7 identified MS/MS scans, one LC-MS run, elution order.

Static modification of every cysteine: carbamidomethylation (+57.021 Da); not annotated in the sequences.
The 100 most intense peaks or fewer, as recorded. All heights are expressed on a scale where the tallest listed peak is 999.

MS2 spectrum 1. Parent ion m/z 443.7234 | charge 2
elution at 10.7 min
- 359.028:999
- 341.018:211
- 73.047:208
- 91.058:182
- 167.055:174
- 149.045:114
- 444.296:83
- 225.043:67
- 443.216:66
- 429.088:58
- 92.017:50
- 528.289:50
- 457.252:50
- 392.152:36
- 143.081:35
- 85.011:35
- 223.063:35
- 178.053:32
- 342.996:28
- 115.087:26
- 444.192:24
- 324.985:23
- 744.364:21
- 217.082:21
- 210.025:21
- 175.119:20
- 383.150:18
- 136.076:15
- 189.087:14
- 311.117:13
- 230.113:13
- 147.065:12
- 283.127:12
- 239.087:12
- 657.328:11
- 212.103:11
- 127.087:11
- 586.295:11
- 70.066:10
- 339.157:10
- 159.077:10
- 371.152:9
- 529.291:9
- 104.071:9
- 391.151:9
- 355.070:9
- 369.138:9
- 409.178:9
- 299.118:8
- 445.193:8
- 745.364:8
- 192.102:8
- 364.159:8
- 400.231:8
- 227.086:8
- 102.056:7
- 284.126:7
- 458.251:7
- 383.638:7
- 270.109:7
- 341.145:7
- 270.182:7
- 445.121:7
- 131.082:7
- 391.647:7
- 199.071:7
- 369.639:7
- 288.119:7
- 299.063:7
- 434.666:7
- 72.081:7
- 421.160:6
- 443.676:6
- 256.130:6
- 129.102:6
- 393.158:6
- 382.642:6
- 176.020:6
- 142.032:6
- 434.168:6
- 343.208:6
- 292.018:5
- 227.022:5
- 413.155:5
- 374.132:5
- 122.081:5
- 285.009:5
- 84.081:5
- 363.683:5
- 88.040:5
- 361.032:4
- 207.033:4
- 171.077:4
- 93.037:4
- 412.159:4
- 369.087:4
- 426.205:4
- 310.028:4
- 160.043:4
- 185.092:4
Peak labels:
175.12,y1
343.21,y3
400.23,y4
457.25,y5
528.29,y6
657.33,y7
744.36,y8
143.08,b2
230.11,b3
363.68,y8-H2O++
212.10,b3-H2O
341.15,b4-H2O
115.09,a2
70.07,immonium P
102.06,immonium E
458.25,y5 13C
529.29,y6 13C
745.36,y8 13C
Match: AASEAGGPAR, 90%
Protein match: Insulin receptor substrate 1 (IRS1, P35568); Observed mass: 885.432 Da

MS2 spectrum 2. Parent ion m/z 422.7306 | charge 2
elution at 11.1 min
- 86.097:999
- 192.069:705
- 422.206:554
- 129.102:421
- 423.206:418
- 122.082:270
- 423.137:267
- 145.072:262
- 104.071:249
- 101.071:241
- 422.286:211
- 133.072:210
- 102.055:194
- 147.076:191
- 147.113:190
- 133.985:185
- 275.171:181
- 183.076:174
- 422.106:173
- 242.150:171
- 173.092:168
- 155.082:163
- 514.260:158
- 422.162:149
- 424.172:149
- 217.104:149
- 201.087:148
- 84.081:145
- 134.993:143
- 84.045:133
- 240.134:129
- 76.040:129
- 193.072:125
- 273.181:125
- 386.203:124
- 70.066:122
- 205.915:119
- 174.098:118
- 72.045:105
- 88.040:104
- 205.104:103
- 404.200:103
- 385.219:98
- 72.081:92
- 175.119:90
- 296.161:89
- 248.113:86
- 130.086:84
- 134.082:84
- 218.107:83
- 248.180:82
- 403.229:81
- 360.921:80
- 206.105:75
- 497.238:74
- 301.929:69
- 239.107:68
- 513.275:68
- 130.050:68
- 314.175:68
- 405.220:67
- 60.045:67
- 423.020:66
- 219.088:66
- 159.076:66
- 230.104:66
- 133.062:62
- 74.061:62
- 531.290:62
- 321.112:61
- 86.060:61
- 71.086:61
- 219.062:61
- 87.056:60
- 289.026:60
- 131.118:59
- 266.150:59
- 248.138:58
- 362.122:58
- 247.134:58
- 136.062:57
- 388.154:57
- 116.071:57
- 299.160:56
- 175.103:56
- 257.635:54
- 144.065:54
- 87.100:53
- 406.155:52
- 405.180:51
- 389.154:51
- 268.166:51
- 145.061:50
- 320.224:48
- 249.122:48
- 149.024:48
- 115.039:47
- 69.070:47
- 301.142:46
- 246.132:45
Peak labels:
147.08,y1
275.17,y2
403.23,y3
531.29,y4
266.15,y4++
201.09,b2
314.18,b3
130.05,y1-NH3
385.22,y3-H2O
386.20,y3-NH3
513.28,y4-H2O
514.26,y4-NH3
257.64,y4-NH3++
183.08,b2-H2O
296.16,b3-H2O
102.06,a1
173.09,a2
84.05,immonium E-H2O
84.08,immonium K-NH3
86.10,immonium L/I
101.07,immonium Q
87.10,immonium L/I 13C
Match: EALQQKQ, 95%
Protein match: U6 snRNA-associated Sm-like protein LSm2 (LSM2, Q9Y333); Observed mass: 843.447 Da

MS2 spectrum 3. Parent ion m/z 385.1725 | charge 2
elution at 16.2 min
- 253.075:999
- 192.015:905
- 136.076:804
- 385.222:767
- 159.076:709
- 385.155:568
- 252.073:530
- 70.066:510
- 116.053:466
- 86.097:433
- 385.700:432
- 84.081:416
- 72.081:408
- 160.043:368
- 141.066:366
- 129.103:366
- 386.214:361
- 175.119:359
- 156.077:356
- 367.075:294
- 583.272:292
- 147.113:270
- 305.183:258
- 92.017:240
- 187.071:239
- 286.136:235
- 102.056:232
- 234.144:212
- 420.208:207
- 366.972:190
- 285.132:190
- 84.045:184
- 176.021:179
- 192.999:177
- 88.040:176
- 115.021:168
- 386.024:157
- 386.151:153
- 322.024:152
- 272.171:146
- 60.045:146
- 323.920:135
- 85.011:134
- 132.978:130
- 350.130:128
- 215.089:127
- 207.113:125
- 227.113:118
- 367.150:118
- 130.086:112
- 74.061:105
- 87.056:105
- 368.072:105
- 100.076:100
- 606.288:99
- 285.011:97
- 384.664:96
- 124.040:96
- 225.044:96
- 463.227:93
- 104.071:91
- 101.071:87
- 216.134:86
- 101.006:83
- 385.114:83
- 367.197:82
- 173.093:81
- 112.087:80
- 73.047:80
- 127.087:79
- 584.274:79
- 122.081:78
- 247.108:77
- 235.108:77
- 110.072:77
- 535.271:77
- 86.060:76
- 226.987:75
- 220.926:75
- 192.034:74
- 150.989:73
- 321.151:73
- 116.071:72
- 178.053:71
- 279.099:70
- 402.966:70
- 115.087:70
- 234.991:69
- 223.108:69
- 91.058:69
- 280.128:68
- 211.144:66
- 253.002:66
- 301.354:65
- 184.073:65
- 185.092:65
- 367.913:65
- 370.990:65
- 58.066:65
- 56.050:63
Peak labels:
147.11,y1
234.14,y2
305.18,y3
420.21,y4
583.27,y5
187.07,b2
129.10,y1-H2O
130.09,y1-NH3
216.13,y2-H2O
159.08,a2
60.05,immonium S
84.05,immonium E-H2O
84.08,immonium K-NH3
88.04,immonium D
102.06,immonium E
136.08,immonium Y
584.27,y5 13C
Match: GEYDASK, 99%
Protein match: 17S U2 SnRNP complex component HTATSF1 (HTATSF1, O43719); Observed mass: 768.330 Da

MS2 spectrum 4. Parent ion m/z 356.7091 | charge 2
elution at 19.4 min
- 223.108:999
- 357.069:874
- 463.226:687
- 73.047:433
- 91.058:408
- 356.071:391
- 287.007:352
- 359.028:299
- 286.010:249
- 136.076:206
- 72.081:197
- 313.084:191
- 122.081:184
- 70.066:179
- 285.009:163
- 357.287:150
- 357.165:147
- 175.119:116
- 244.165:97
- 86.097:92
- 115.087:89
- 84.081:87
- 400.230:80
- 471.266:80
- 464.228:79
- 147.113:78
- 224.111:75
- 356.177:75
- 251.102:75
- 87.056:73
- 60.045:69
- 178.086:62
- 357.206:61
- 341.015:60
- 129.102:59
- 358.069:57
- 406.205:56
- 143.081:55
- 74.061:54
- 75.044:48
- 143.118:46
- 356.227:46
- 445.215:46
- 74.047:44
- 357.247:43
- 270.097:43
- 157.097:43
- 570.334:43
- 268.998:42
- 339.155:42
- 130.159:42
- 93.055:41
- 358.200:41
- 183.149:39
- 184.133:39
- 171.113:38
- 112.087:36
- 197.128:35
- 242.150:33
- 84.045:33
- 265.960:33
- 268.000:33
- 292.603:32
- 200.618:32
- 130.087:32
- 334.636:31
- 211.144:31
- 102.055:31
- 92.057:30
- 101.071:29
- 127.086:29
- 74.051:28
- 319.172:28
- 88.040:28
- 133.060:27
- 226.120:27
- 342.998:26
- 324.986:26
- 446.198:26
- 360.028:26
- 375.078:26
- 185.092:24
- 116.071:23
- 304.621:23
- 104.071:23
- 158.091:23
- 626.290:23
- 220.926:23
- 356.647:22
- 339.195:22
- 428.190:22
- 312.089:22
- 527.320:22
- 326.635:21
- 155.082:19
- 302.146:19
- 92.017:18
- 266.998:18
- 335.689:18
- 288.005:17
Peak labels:
175.12,y1
400.23,y3
471.27,y4
570.33,y5
143.08,b2
242.15,b3
158.09,y1-NH3
115.09,a2
70.07,immonium P
72.08,immonium V
84.05,immonium Q-NH3
101.07,immonium Q
112.09,immonium R-NH3
Match: AAVAPQR, 90%
Protein match: RNA-binding protein 42 (RBM42, Q9BTD8); Observed mass: 711.404 Da
Further peaks fit a co-eluting peptide: SYGSGSR, charge 2, m/z 357.16; its peaks: b2 251.10, y3 319.17, y4 406.21, y5 463.23, y6 626.29

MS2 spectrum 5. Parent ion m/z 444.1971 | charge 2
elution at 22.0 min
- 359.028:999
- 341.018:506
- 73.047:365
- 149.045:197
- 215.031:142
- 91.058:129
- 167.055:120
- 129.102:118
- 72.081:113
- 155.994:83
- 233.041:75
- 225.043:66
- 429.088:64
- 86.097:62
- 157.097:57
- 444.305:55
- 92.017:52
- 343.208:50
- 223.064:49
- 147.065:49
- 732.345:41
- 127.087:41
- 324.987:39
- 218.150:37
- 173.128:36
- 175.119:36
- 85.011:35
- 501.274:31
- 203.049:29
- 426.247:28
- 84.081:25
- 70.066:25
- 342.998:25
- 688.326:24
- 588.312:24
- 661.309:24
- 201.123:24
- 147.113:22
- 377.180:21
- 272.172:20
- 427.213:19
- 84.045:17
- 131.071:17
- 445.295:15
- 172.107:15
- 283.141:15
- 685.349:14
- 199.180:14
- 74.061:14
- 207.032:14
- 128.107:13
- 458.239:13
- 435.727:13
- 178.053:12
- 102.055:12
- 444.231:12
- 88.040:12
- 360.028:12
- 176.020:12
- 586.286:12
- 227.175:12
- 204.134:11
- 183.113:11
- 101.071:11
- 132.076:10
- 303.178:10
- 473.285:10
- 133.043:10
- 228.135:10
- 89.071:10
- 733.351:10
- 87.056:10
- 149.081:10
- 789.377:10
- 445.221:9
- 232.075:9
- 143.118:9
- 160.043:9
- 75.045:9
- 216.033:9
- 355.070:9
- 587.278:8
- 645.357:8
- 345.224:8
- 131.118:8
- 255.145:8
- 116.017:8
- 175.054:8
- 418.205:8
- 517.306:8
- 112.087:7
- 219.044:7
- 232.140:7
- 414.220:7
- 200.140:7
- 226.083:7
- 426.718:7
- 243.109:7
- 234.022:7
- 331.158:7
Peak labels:
175.12,y1
272.17,y2
426.25,y4
685.35,y6
203.05,b1
255.15,y2-NH3
175.05,a1
70.07,immonium P
72.08,immonium V
112.09,immonium R-NH3
133.04,immonium C(cam)
Match: (ac)-CVCPGPR, 90%
Protein match: Isoform 2 of [Pyruvate dehydrogenase [acetyl-transferring]]-phosphatase 1, mitochondrial (PDP1, Q9P0J1-2); Observed mass: 886.380 Da

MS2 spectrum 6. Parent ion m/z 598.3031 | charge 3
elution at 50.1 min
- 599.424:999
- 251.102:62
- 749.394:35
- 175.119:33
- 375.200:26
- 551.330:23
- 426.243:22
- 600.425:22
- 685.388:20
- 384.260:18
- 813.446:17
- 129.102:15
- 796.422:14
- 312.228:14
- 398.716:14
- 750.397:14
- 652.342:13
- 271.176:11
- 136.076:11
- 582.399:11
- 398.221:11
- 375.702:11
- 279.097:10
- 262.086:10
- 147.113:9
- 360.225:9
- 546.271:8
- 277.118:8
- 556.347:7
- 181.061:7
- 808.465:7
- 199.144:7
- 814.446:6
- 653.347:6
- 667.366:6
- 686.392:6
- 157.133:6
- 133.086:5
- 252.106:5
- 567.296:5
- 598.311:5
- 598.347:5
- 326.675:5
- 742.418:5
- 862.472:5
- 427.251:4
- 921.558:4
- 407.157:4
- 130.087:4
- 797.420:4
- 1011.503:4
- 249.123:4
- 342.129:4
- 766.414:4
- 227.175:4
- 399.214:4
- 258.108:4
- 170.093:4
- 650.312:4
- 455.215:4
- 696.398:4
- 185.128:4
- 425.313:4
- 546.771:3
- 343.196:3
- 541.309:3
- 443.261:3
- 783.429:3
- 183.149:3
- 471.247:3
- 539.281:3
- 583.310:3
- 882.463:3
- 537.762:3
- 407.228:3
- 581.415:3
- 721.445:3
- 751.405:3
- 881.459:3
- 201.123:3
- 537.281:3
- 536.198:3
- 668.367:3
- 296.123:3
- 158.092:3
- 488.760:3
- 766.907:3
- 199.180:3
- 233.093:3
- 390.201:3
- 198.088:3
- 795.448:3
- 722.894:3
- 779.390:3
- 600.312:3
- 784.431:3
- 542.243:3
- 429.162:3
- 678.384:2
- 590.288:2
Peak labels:
175.12,y1
426.24,y4
652.34,y6
326.68,y6++
749.39,y7
375.20,y7++
862.47,y8
722.89,y13++
766.41,y14++
262.09,b2
158.09,y1-NH3
537.28,y5-H2O
198.09,b2-CH4SO
342.13,internal PDE
429.16,internal SPDE
455.22,internal PDEI
583.31,internal PDEIK
375.70,y7++ 13C
427.25,y4 13C
653.35,y6 13C
750.40,y7 13C
751.41,y7 13C2
Match: NM(ox)SPDEIKIPPEPPGR, 99%
Protein match: SAP30-binding protein (SAP30BP, Q9UHR5); Observed mass: 1791.887 Da

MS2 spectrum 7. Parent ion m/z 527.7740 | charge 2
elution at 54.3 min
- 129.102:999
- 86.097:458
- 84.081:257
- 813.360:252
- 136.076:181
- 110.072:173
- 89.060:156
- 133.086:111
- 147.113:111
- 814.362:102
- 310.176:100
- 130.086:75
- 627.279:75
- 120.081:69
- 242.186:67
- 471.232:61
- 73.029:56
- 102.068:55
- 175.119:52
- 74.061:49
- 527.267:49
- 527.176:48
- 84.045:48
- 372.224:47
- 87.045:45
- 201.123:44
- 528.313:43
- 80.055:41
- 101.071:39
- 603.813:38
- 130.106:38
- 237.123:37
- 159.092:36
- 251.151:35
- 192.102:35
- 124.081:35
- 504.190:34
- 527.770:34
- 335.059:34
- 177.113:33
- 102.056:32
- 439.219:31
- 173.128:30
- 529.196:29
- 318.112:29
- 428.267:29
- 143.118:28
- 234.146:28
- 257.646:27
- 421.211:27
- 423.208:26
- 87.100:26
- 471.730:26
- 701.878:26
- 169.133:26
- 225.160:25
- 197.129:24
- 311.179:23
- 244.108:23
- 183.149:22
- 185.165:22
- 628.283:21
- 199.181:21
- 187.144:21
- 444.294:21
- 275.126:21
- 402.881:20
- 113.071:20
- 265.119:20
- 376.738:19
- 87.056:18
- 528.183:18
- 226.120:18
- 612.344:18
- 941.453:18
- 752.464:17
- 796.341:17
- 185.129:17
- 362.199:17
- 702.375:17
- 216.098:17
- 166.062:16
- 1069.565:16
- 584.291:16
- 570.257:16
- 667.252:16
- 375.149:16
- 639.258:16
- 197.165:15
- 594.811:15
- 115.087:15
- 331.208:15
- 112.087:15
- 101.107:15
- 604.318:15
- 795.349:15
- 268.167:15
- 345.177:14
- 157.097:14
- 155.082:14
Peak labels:
147.11,y1
310.18,y2
439.22,y3
570.26,y4
627.28,y5
813.36,y6
941.45,y7
471.23,y7++
242.19,b2
428.27,b3
129.10,y1-H2O
130.09,y1-NH3
421.21,y3-H2O
795.35,y6-H2O
796.34,y6-NH3
225.16,b2-NH3
527.77,p++
318.11,internal GME
375.15,internal WGM
504.19,internal WGME
84.05,immonium E-H2O
84.08,immonium K-NH3
86.10,immonium L/I
101.11,immonium K
102.06,immonium E
136.08,immonium Y
159.09,immonium W
87.10,immonium L/I 13C
130.11,y1-H2O 13C
311.18,y2 13C
471.73,y7++ 13C
628.28,y5 13C
814.36,y6 13C
Match: LKWGMEYK, 99%
Protein match: Small nuclear ribonucleoprotein F (SNRPF, P62306); Observed mass: 1053.533 Da

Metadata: Species: Homo sapiens. Enzymatic digestion was performed using trypsin. Acquisition: HCD on Q Exactive HF.